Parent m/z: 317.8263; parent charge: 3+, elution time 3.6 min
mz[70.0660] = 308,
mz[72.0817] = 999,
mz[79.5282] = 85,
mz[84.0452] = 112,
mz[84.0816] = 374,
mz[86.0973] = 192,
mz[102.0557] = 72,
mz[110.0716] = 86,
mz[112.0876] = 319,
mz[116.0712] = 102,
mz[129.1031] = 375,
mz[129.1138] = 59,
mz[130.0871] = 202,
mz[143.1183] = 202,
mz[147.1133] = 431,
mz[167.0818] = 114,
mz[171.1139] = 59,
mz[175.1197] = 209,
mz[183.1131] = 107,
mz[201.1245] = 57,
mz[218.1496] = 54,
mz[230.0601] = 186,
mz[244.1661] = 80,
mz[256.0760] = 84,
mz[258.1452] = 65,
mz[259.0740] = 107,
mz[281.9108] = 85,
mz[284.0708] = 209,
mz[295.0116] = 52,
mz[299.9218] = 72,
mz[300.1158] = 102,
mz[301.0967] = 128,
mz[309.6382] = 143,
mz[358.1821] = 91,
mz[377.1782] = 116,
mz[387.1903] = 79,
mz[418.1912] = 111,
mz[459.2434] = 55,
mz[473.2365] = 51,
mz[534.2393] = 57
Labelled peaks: imm(P) at 70.0660 | imm(V) at 72.0817 | imm(Q-NH3) at 84.0452 | imm(K-NH3) at 84.0816 | imm(H) at 110.0716 | y1-H2O at 129.1031 | y1-NH3 at 130.0871 | y1 at 147.1133 | y2 at 244.1661 | y7-NH3^2 at 418.1912 | y4 at 473.2365
Sequence: VQNHDNPK
Match confidence: 0.90
Mods: none
Chemical formula: C39H62N14O14
Calculated monoisotopic mass: 950.4570 Da
Mass error: +0.1 ppm
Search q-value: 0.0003
Source protein: Iron-sulfur clusters transporter ABCB7, mitochondrial (ABCB7, O75027)
Order taken from the database: V1-H4, D5-N6

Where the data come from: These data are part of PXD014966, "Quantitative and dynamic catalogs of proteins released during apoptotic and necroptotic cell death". Species of origin: Homo sapiens. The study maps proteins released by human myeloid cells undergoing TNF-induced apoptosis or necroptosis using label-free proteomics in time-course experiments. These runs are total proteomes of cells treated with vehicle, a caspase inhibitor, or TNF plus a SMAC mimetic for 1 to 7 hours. Enzymatic digestion was performed using trypsin. The fragments were produced by HCD.